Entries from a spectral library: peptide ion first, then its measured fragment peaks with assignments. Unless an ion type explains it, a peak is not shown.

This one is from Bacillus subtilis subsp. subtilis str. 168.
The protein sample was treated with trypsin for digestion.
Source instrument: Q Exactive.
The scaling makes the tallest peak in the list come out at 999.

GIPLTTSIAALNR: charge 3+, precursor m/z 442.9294
1. (143.118 : 999) a2
2. (171.113 : 133) b2
3. (183.150 : 327) internal-IP-CO
4. (211.144 : 244) internal-IP
5. (228.133 : 79) internal-LN
6. (272.136 : 115) y2-NH3
7. (289.162 : 197) y2
8. (402.246 : 310) y3
9. (473.285 : 478) y4
10. (544.322 : 531) y5
11. (946.543 : 120) y9
Estimated probability: 0.99